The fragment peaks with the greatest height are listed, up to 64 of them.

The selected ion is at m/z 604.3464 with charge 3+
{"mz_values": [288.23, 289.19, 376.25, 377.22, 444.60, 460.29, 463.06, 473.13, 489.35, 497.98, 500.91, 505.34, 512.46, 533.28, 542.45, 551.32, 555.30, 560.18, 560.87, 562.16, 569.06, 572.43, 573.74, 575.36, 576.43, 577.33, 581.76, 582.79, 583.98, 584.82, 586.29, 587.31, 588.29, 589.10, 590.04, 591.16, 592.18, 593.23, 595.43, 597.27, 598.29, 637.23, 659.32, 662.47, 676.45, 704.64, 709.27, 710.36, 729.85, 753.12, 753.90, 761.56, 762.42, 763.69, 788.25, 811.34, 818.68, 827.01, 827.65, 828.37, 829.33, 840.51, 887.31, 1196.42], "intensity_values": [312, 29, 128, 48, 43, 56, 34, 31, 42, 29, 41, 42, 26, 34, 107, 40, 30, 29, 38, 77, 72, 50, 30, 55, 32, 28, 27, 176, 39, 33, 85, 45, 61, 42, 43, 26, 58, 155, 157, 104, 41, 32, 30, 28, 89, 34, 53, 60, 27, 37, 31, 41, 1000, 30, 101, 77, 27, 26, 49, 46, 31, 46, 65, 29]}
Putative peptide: [TMT6plex]-TQSIEVLTLHGDIR
Confidence: confident, 99%
Modified residues: a TMT 6/10/11-plex tag on the N-terminus
Error: +1.2 ppm
Matched intensity: 44%
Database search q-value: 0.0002
From protein: Low-density lipoprotein receptor-related protein 2 (LRP2, P98164)
Organism: Homo sapiens
Labelled peaks:
- 762.42: b12 2+
- 288.23: y2
- 542.45: b8-H2O 2+
- 597.27: y5
- 788.25: b5
- 676.45: b10 2+
- 811.34: y7
- 710.36: y6
- 460.29: y4
- 598.29: y5 M+1
- 659.32: b4
- 512.46: y9 2+

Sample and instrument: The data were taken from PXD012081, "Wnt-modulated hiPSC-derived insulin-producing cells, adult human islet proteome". The sample derives from Homo sapiens. Sample details: run type: fraction series; material: hiPSC-derived pancreatic endocrine cells and adult pancreatic islets (mixed in TMT pool); extract: basic pH reversed-phase peptide fraction. Proteolytic enzyme: trypsin. Spectra were recorded on Orbitrap Fusion using CID fragmentation. Fragments were measured at unit resolution, so match them within 0.5 m/z.